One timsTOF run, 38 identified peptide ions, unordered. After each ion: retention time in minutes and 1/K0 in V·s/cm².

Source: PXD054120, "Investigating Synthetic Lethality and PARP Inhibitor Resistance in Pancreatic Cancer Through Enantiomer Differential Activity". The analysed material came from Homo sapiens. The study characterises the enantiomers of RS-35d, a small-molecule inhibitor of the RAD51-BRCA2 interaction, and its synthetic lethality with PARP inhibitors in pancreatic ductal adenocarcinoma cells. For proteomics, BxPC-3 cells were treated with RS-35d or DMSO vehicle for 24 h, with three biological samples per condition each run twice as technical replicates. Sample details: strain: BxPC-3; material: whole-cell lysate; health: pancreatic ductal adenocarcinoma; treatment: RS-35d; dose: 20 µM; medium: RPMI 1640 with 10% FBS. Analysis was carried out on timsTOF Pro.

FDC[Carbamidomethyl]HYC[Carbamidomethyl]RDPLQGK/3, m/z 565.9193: 21.2 min, 1/K0 0.811
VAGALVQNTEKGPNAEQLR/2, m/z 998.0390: 24.0 min, 1/K0 1.214
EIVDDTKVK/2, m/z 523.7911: 15.0 min, 1/K0 0.861
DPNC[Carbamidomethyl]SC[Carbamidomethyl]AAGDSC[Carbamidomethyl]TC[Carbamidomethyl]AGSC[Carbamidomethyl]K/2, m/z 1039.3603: 24.2 min, 1/K0 1.132
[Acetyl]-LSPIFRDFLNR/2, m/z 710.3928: 36.1 min, 1/K0 1.079
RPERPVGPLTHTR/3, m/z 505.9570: 12.1 min, 1/K0 0.824
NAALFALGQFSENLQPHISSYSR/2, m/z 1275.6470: 47.7 min, 1/K0 1.372
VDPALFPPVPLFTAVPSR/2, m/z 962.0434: 57.8 min, 1/K0 1.161
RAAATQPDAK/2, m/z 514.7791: 7.2 min, 1/K0 0.828
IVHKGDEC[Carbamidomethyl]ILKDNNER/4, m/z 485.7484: 14.3 min, 1/K0 0.833
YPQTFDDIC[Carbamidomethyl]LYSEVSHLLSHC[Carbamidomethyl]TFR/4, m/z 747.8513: 53.5 min, 1/K0 0.981
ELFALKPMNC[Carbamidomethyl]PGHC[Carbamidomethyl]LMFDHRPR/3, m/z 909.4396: 33.4 min, 1/K0 1.000
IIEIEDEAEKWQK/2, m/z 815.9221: 32.0 min, 1/K0 1.096
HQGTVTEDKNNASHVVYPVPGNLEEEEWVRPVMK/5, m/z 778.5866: 35.7 min, 1/K0 1.056
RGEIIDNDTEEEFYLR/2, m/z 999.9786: 35.2 min, 1/K0 1.150
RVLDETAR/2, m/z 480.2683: 12.3 min, 1/K0 0.835
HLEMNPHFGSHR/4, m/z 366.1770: 15.8 min, 1/K0 0.709
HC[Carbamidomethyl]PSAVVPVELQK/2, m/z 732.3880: 25.5 min, 1/K0 1.009
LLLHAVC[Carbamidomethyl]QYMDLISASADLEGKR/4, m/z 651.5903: 50.4 min, 1/K0 0.942
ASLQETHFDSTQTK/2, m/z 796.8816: 18.6 min, 1/K0 1.041
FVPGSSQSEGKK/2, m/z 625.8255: 10.3 min, 1/K0 0.953
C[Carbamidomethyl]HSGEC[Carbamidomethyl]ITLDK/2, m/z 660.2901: 16.2 min, 1/K0 0.935
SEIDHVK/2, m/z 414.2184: 8.6 min, 1/K0 0.763
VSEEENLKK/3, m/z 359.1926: 7.9 min, 1/K0 0.676
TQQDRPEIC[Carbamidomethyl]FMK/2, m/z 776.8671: 26.5 min, 1/K0 1.037
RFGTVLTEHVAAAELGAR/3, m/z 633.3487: 31.3 min, 1/K0 0.891
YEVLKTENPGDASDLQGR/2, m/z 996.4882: 26.1 min, 1/K0 1.146
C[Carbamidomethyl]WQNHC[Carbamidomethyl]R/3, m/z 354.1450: 10.4 min, 1/K0 0.680
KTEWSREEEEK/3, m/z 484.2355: 7.9 min, 1/K0 0.774
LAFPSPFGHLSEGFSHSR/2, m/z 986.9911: 39.8 min, 1/K0 1.173
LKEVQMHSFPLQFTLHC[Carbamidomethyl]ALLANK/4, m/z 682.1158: 41.4 min, 1/K0 0.969
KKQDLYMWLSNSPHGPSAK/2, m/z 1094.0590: 28.1 min, 1/K0 1.239
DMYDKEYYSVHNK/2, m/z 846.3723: 20.1 min, 1/K0 1.074
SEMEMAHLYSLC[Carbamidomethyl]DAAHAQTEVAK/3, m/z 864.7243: 33.9 min, 1/K0 1.083
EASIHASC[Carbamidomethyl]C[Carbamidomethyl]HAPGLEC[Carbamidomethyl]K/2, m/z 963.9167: 17.6 min, 1/K0 1.131
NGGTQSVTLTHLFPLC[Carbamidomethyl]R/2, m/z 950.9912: 40.8 min, 1/K0 1.206
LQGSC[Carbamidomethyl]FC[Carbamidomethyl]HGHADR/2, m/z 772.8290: 12.2 min, 1/K0 1.029
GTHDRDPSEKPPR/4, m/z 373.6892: 7.3 min, 1/K0 0.718